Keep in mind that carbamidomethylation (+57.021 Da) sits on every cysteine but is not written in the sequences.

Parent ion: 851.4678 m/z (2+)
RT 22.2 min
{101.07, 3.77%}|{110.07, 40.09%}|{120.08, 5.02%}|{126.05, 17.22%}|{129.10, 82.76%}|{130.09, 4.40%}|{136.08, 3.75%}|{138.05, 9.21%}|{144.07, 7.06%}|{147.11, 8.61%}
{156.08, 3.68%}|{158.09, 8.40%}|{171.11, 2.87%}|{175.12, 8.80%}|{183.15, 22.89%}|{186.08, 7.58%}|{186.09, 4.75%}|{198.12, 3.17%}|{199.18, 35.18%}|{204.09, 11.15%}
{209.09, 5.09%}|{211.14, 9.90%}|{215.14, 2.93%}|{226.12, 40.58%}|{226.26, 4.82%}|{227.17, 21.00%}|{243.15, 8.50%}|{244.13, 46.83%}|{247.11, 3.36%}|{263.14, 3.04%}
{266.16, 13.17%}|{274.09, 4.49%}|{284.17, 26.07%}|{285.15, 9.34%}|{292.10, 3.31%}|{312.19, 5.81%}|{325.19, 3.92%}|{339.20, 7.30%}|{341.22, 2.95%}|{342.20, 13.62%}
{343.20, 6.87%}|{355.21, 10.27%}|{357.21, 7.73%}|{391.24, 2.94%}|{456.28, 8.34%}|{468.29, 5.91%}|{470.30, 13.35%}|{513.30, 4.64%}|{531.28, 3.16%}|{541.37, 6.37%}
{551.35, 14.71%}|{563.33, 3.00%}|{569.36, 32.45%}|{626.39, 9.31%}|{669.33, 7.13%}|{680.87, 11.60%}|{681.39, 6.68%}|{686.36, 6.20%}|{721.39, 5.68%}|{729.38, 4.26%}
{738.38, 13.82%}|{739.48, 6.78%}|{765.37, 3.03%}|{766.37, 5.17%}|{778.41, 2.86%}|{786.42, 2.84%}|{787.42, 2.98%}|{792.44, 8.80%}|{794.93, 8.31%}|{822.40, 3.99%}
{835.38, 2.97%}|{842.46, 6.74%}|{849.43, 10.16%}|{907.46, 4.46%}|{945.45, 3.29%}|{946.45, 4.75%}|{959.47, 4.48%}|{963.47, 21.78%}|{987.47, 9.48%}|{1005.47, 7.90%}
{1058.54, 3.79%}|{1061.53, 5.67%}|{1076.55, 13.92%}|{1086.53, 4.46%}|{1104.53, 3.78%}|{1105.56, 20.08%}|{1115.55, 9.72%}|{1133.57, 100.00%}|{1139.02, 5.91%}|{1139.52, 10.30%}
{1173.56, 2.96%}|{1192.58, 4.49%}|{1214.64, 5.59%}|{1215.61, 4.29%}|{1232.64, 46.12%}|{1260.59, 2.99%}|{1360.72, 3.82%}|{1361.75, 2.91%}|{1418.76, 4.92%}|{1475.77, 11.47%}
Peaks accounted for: y1 +K (147.11), y2 +H (284.17), y3 +A (355.21), y4 +L (468.29), y5 +W(diox) (686.36), y6 +Y (849.43), y7 +N (963.47), y8 +I (1076.55), y9 +G (1133.57), y10 +V (1232.64), y11 +K (1360.72), y11++ (680.87), y12 +D (1475.77), y12++ (738.38), y13++ +L (794.93), b2 +IL (227.17), b3 +D (342.20), b4 +K (470.30), b5 +V (569.36), b6 +G (626.39), b12 (1418.76), b13++ +H (778.41), y1-H2O (129.10), y1-NH3 (130.09), y2-H2O (266.16), y5-NH3 (669.33), y7-NH3 (946.45), y10-NH3 (1215.61), y12-H2O++ (729.38), y13-NH3++ (786.42), b5-H2O (551.35), a2 (199.18), a5 (541.37), precursor-H2O++ (842.46), int GI (171.11), int DK (244.13), int GIN (285.15), int DKV (343.20), int LDK (357.21), int LDKV (456.28), Imm-H (110.07), Imm-Y (136.08)
Peptide candidates:
  ILDKVGINYW(diox)LAHK [strong, 90%]
Chemical formula: C80H124N20O21 | Precursor mass error: -2.3 ppm | Bonds covered: 13 of 13 | Organism: Bos taurus | Measured neutral mass: 1700.921 Da | Residues the ladder does not order: none

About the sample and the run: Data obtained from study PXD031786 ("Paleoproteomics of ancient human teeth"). Sample origin: Homo sapiens. Proteins were cut into peptides with trypsin. These spectra were measured on Orbitrap Exploris 480.